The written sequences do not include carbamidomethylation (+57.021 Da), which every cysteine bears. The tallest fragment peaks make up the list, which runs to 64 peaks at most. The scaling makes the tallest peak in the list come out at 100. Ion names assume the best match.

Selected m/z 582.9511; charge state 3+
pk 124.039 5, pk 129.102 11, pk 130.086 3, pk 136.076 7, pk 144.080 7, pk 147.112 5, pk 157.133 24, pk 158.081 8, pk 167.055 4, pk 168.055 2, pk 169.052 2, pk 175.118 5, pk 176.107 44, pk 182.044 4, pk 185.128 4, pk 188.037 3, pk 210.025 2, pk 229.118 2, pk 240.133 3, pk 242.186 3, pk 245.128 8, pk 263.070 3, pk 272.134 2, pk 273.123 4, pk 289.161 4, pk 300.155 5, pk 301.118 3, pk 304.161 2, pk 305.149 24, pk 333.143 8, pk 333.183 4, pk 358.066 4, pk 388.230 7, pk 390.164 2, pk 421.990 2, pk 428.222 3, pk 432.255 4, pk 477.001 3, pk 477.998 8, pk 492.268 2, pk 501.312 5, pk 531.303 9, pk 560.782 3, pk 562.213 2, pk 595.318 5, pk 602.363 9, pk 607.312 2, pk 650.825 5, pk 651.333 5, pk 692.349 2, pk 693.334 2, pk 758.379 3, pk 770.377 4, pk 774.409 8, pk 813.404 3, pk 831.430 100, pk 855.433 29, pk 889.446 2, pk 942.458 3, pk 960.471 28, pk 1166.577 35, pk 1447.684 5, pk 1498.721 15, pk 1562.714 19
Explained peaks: none made
Candidate: unidentified
Measured neutral mass: 1745.831 Da

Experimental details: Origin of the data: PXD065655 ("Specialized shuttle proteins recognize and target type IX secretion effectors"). Origin (species): Flavobacterium johnsoniae. Experimental condition: strain: CJ1827 (streptomycin-resistant derivative of ATCC 17061); material: cell lysate; medium: Casitone Yeast Extract (CYE); extract: anti-GFP co-immunoprecipitation after DSSO cross-linking. Peptides were produced with trypsin as the protease. MS/MS acquired on Q Exactive Plus. Fragments with a clear isotope pattern were recalculated as singly charged ions.